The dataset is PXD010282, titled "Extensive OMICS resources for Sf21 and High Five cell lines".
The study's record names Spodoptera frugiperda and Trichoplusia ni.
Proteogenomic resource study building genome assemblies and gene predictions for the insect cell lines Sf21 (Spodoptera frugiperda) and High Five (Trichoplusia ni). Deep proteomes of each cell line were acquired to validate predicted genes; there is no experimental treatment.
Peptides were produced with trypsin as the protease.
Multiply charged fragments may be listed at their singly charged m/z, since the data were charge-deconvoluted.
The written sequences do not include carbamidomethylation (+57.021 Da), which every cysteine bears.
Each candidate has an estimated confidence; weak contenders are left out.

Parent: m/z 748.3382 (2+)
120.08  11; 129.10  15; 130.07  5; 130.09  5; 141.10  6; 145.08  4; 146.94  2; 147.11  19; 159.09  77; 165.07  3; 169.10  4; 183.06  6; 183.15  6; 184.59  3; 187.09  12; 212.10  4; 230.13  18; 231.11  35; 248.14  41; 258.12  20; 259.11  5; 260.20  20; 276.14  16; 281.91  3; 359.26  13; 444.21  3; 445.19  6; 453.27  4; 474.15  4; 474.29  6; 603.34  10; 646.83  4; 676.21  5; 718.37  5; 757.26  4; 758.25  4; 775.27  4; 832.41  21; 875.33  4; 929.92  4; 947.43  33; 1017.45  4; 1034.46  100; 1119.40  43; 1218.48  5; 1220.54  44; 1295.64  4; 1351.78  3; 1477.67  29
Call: QFWSDNDEDVLK [confident]
Formula: C66H94N16O24; Calculated mass: 1494.6627 Da; Intensity explained: 75%; Bonds covered: 10 of 11; Order not shown by the fragments: Q1-F2
Labelled peaks: Imm-F 120.08; y1-H2O 129.10; y1-NH3 130.09; y1 147.11; Imm-W 159.09; a2 248.14; b2-H2O 258.12; b2-NH3 259.11; y2 260.20; b2 276.14; y3 359.26; b3-H2O 444.21; b3-NH3 445.19; int DNDE 474.15; y4 474.29; y5 603.34; y6 718.37; y7 832.41; b7-H2O 875.33; y8 947.43; y9-NH3 1017.45; y9 1034.46; b9-H2O 1119.40; b10-H2O 1218.48; y10 1220.54